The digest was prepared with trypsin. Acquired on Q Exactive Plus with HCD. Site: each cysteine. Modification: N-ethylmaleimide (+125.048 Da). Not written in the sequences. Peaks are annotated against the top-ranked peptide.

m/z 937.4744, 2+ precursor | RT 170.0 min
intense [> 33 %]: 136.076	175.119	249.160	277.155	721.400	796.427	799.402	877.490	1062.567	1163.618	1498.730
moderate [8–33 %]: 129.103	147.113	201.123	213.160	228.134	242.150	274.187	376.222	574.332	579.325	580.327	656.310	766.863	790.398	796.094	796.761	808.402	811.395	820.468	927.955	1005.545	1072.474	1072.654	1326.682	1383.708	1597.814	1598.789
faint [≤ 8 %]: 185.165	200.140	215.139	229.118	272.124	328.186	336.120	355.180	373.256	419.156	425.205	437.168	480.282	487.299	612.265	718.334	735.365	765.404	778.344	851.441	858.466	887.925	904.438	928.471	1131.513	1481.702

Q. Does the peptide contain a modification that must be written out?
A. Yes (deamidation on N4).

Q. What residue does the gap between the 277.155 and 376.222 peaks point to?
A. Difference 99.067, in line with valine (V) (residue mass 99.068).

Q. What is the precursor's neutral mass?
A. Neutral mass = 2 × (m/z − 1.00728) = 1872.934 Da.

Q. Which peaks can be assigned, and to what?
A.
m/z 175.119: y1 +R
m/z 274.187: y2 +V
m/z 373.256: y3 +V
m/z 487.299: y4 +N
m/z 574.332: y5 +S
m/z 721.400: y6 +F
m/z 820.468: y7 +V
m/z 877.490: y8 +G
m/z 1005.545: y9 +Q
m/z 1062.567: y10 +G
m/z 1163.618: y11 +T
m/z 1326.682: y12 +Y
m/z 1383.708: y13 +G
m/z 1498.730: y14 +N[+0.9840]
m/z 799.402: y15++ +V
m/z 277.155: b2 +YL
m/z 376.222: b3 +V
m/z 1481.702: y14-NH3
m/z 790.398: y15-H2O++
m/z 249.160: a2
m/z 928.471: p-H2O++
m/z 185.165: internal LV-CO
m/z 213.160: internal LV
m/z 272.124: internal VN[+0.9840]G
m/z 328.186: internal LVN[+0.9840]
m/z 336.120: internal N[+0.9840]GY
m/z 437.168: internal N[+0.9840]GYT
m/z 136.076: imm(Y)

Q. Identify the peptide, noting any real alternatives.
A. YLVN[+0.9840]GYTGQGVFSNVVR
Probability correct: 99%

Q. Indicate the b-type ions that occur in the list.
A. b2 and b3.